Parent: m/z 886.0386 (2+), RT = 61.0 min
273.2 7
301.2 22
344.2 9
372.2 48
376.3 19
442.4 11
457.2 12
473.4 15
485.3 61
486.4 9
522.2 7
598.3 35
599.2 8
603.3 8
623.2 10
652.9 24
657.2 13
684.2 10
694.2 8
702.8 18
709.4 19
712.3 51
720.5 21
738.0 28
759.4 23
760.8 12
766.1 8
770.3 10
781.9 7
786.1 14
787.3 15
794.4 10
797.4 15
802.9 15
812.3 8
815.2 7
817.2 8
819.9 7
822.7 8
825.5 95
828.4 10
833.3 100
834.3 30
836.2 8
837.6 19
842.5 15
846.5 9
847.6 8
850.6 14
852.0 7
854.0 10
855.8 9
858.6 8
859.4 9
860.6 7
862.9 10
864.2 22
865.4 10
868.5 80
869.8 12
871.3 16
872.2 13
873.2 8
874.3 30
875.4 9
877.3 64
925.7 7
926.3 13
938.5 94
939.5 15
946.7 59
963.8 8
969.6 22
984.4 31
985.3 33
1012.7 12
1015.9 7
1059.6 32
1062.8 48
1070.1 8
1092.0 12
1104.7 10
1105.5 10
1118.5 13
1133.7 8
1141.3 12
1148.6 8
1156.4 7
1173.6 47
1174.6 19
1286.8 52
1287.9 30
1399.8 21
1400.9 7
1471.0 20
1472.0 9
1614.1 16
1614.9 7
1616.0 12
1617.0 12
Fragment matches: 273.2 is a1, 301.2 is b1, 344.2 is a2, 372.2 is b2, 485.3 is b3, 486.4 is b3 13C, 522.2 is y4, 598.3 is b4, 599.2 is b4 13C, 623.2 is y5, 712.3 is b5, 825.5 is b6, 833.3 is y7, 834.3 is y7 13C, 877.3 is precursor-H2O++, 938.5 is b7, 939.5 is b7 13C, 946.7 is y8, 1059.6 is y9, 1148.6 is b9, 1173.6 is y10, 1174.6 is y10 13C, 1286.8 is y11, 1287.9 is y11 13C, 1399.8 is y12, 1400.9 is y12 13C
Sequence: (tmt)-AAILNLLPITSYPR, probability 99%
Modifications: a TMT 6/10/11-plex tag on the N-terminus | Calculated mass: 1770.0606 Da | Precursor error: +1.1 ppm | Cleavages seen: 9 of 13 | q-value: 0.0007 | Protein: Protein sidekick-1 (SDK1, Q7Z5N4) | Taxon: Homo sapiens | Measured neutral mass: 1770.063 Da

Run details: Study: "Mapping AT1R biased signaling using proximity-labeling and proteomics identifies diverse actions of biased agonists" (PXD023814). Material from Homo sapiens was analysed. Recorded for this sample: material: cells (streptavidin-enriched proximity-labeled proteins); genotype: doxycycline-inducible AT1R-APEX overexpression; extract: biotin-streptavidin enrichment; method: TMT multiplexed labeling, Orbitrap. The proteins had been digested by trypsin. Acquired with CID fragmentation. The fragment scans are low resolution (about ±0.5 m/z).